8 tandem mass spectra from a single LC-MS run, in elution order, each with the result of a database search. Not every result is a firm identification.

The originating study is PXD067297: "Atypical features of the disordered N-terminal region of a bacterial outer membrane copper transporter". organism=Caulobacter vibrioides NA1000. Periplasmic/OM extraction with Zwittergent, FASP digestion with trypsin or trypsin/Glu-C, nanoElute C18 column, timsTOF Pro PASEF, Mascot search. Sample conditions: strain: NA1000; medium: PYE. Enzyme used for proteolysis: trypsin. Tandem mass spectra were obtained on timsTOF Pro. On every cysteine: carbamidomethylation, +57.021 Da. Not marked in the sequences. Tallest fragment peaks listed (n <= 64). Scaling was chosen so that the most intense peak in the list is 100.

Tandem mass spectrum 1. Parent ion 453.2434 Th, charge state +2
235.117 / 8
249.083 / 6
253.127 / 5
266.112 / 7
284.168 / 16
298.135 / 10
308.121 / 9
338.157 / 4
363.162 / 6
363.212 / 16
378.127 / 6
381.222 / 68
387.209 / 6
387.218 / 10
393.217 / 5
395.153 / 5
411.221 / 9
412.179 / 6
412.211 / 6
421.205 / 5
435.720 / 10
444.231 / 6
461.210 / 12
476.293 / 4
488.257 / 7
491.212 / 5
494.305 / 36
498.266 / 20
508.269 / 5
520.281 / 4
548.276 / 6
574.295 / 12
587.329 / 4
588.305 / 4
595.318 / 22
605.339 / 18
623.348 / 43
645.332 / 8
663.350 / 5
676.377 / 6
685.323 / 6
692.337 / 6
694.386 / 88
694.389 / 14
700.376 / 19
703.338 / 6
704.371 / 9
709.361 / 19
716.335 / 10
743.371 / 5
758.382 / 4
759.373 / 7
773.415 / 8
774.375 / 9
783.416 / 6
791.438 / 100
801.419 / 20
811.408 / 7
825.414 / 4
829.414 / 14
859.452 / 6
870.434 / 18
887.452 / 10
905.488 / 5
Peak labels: y2+ +HK (284.168), y3+ +P (381.222), y4+ +L (494.305), y5+ +E (623.348), y6+ +A (694.389), y7+ +P (791.438), b4+ (412.179), b7+ +LPH (759.373), y3-H2O+ (363.212), y4-H2O+ (476.293), y5-H2O+ (605.339), y6-H2O+ (676.377), y7-H2O+ (773.415), y7-H2O++ (387.218), b3-NH3+ (266.112), b4-NH3+ (395.153), precursor-H2O++ (444.231), PH internal (235.117), PAEL internal (411.221), PAELPH internal (645.332)
Peptide: NPAELPHK
Assignment confidence: high
Error: -4.9 ppm | From protein: Glyceraldehyde 3-phosphate dehydrogenase (CCNA_03358, A0A0H3CEP3) | Neutral mass: 904.472 Da | Residues the ladder does not order: none

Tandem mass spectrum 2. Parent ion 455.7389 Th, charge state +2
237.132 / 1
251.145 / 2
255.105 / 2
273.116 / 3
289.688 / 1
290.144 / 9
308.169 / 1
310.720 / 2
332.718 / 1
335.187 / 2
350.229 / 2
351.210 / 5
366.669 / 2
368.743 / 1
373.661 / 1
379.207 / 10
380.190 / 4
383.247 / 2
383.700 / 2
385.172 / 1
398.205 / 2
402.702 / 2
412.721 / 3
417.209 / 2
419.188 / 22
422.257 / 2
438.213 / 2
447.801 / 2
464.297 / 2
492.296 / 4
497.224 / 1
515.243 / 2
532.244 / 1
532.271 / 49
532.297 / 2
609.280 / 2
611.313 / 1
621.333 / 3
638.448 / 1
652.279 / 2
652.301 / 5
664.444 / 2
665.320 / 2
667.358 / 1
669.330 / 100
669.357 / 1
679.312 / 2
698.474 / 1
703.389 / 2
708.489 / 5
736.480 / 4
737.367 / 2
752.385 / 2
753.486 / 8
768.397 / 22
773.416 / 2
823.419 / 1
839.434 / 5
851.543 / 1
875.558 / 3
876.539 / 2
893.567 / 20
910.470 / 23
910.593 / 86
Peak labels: y2+ +DR (290.144), y3+ +E (419.188), y4+ +L (532.271), y7+ +AVA (773.416), b3+ +HAV (308.169), b4+ +A (379.207), b5+ +L (492.296), b6+ +E (621.333), y2-NH3+ (273.116), y4-NH3+ (515.243), a4+ (351.210), a5+ (464.297), precursor+ (910.470)
Peptide: HAVALEDR
Assignment confidence: low
Could also be: HAVALDER [very low]
Neutral mass: 909.463 Da

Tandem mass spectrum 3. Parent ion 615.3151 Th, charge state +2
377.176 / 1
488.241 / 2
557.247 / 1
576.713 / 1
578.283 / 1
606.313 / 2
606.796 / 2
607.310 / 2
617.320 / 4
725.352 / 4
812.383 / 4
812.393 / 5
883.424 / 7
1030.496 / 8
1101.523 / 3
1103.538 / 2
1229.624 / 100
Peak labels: y5+ (578.283), y6+ +F (725.352), y7+ +S (812.393), y8+ +A (883.424), y9+ +F (1030.496), y10+ +A (1101.523), b5-NH3+ (488.241), precursor-H2O++ (606.313), precursor-NH3++ (606.796), precursor+ (1229.624)
Peptide: KAFASFSQTSR
Assignment confidence: high
Error: -3.6 ppm | From protein: Aldehyde dehydrogenase (CCNA_00424, A0A0H3C6U9) | Neutral mass: 1228.616 Da | Residues the ladder does not order: S7-R11

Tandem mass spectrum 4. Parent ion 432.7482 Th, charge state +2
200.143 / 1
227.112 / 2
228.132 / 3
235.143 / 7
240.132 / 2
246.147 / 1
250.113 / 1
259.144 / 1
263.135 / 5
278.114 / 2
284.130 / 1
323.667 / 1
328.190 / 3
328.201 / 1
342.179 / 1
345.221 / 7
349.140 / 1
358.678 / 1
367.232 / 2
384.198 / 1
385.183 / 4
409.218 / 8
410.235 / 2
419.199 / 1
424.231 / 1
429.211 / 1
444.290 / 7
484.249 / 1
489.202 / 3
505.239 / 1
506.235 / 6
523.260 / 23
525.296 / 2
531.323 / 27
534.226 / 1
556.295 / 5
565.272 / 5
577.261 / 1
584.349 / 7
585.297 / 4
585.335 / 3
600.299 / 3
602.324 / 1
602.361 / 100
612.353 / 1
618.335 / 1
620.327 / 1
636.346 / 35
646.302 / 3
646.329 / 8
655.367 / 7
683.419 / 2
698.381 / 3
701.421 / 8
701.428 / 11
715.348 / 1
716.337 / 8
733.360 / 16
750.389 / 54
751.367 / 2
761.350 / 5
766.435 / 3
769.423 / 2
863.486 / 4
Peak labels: y3+ +IGR (345.221), y4+ +V (444.290), y5+ +S (531.323), y6+ +A (602.361), y7+ +V (701.428), b2+ +YV (263.135), y6-H2O+ (584.349), y6-NH3+ (585.335), y7-H2O+ (683.419), a2+ (235.143), precursor-NH3++ (424.231)
Peptide: YVASVIGR
Assignment confidence: high
Error: -5.4 ppm | From protein: diguanylate cyclase (dgcB, A0A0H3CAN8) | Neutral mass: 863.482 Da | Residues the ladder does not order: I6-R8
Further peaks fit a co-eluting peptide: INLNYAR [z=2] - b2+ (228.132), y3+ (409.218), y4+ (523.260), y5+ (636.346), y6+ (750.389)

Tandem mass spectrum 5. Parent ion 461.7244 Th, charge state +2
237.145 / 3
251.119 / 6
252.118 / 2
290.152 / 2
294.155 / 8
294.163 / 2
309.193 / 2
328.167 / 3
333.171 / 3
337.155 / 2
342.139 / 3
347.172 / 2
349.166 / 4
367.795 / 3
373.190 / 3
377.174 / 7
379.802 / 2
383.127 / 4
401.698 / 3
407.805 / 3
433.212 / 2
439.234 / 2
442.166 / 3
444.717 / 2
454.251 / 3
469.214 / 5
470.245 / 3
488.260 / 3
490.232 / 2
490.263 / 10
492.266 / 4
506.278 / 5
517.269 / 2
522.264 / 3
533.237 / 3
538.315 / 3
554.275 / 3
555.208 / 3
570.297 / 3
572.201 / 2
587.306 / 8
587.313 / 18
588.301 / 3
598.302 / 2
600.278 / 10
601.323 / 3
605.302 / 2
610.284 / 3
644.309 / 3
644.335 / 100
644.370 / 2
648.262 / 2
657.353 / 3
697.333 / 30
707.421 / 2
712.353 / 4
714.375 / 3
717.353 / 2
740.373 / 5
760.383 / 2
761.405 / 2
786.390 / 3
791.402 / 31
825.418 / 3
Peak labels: y3+ +SDR (377.174), y4+ +L (490.263), y5+ +P (587.313), y5++ (294.163), y6+ +G (644.335), y7+ +F (791.402), y5-NH3+ (570.297), a2+ (251.119)
Peptide: MFGPLSDR
Assignment confidence: high
Error: -3.9 ppm | From protein: Histidine protein kinase DivJ (divJ, Q03228) | Neutral mass: 921.434 Da | Residues the ladder does not order: S6-R8

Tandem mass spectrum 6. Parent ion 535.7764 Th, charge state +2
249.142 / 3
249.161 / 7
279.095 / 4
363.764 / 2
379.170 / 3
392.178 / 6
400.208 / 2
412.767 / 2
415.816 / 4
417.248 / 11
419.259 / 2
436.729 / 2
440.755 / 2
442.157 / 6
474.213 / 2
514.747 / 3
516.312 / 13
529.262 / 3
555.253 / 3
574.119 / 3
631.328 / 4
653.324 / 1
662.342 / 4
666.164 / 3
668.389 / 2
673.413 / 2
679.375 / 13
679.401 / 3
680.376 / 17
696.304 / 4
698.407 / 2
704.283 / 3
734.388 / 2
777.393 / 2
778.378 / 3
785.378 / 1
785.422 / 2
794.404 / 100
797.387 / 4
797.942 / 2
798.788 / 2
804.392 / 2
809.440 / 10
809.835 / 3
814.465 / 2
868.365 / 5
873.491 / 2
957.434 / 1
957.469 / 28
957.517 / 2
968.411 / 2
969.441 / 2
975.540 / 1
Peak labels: y3+ +LER (417.248), y4+ +V (516.312), y5+ +Y (679.375), y6+ +D (794.404), y7+ +Y (957.469), b3+ +LYD (392.178), b4+ +Y (555.253), y5-NH3+ (662.342), y6-NH3+ (777.393), a2+ (249.161), YD internal (279.095), YDY internal (442.157)
Peptide: LYDYVLER
Assignment confidence: high
Error: -5.8 ppm | From protein: Threonine synthase (CCNA_03510, A0A0H3CCG0) | Neutral mass: 1069.538 Da | Residues the ladder does not order: L6-R8

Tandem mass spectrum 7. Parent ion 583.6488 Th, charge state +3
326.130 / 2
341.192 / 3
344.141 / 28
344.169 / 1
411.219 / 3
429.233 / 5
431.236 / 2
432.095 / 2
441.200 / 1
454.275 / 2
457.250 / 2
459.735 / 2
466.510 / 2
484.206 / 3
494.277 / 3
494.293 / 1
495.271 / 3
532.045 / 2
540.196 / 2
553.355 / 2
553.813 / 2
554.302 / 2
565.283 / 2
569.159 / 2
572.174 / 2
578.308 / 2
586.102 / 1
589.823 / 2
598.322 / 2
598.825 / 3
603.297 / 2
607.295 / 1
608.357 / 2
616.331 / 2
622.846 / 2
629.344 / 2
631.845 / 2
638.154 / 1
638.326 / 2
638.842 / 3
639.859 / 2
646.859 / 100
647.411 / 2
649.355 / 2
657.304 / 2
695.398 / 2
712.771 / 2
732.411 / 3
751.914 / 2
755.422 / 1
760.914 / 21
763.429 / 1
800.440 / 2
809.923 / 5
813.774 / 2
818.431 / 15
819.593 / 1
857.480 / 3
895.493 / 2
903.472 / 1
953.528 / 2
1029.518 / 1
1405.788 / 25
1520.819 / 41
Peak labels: y4+ (494.277), y10++ (598.322), y11++ +P (646.859), y12+ +L (1405.788), y13+ +D (1520.819), y13++ (760.914), y14++ +D (818.431), b3+ +LDD (344.141), y10-NH3++ (589.823), y13-H2O++ (751.914), y14-NH3++ (809.923), b3-H2O+ (326.130), PSR internal (341.192), DDLP internal (441.200), LPSR internal (454.275)
Peptide: LDDLPSRPFTIGYVR
Assignment confidence: fairly high
Error: -0.7 ppm | From protein: Helix-turn-helix DNA-binding protein RodZ (rodZ, A0A0H3C4V7) | Neutral mass: 1747.925 Da | Residues the ladder does not order: S6-I11, G12-R15

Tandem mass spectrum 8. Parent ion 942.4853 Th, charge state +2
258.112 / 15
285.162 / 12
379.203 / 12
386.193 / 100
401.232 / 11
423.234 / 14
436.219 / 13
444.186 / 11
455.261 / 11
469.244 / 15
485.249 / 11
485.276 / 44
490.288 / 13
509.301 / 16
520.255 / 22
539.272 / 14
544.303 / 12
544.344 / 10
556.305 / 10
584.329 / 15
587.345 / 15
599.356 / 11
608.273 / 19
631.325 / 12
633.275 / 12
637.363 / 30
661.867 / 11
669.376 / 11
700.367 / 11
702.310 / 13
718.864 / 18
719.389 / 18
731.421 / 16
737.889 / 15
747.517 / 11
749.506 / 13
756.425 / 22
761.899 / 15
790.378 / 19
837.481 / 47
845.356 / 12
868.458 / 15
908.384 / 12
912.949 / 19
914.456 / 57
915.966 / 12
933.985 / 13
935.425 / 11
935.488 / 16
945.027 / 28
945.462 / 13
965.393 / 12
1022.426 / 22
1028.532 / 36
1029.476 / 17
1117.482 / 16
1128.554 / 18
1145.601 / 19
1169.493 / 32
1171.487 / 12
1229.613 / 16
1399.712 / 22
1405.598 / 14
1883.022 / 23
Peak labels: y5+ (587.345), y8+ +PDD (914.456), y9+ +D (1029.476), y10+ +V (1128.554), y11+ +T (1229.613), y13+ +AV (1399.712), y13++ (700.367), b5+ (485.276), b6+ +A (556.305), b8+ +VT (756.425), b6-NH3+ (539.272), b7-H2O+ (637.363), b9-H2O+ (837.481), precursor-NH3++ (933.985)
Peptide: GVQTVAVTVDPDDALIDR
Assignment confidence: fairly high
Error: -4.0 ppm | From protein: N-(5'-phosphoribosyl)anthranilate isomerase (trpF, P12289) | Neutral mass: 1882.956 Da | Residues the ladder does not order: G1-V5, P11-D13, A14-R18